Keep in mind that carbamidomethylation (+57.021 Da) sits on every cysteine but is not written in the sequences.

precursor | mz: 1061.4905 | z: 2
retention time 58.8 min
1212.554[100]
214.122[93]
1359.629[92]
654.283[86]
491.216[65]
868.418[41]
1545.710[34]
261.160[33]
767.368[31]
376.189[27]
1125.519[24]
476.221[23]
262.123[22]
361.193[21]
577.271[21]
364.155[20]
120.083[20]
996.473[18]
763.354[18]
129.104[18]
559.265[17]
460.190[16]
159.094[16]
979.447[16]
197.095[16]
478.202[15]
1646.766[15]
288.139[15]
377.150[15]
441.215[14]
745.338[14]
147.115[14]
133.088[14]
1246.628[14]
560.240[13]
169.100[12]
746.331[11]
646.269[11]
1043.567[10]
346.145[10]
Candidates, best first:
#1 VNFDTWFSEQTLYDDNK (prob. 99%)
Precursor mass error: +15.9 ppm; Share of listed intensity explained: 92%; Neutral mass: 2120.966 Da; Residues whose order the peaks leave open: V1-N2
Assigned peaks: 120.083 (F immonium) | 129.104 (y_1-H2O+) | 147.115 (y_1+) | 159.094 (W immonium) | 197.095 (b_2-NH3+) | 214.122 (b_2+) | 261.160 (y_2+) | 262.123 (int(NF)) | 288.139 (int(TW)) | 346.145 (int(FDT-H2O)) | 361.193 (b_3+) | 364.155 (int(FDT)) | 376.189 (y_3+) | 377.150 (int(NFD)) | 476.221 (b_4+) | 478.202 (int(NFDT)) | 491.216 (y_4+) | 559.265 (b_5-H2O+) | 560.240 (b_5-NH3+) | 577.271 (b_5+) | 654.283 (y_5+) | 745.338 (b_6-H2O+) | 746.331 (b_6-NH3+) | 763.354 (b_6+) | 767.368 (y_6+) | 868.418 (y_7+) | 979.447 (b_8-H2O+) | 996.473 (y_8+) | 1125.519 (y_9+) | 1212.554 (y_10+) | 1359.629 (y_11+) | 1545.710 (y_12+) | 1646.766 (y_13+)

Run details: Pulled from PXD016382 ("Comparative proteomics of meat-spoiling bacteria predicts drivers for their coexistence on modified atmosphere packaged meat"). Experimental condition: material: bacterial cells; medium: meat simulation medium; time: exponential growth phase. The peptides result from digestion with trypsin. Instrument: Q Exactive HF-X, HCD.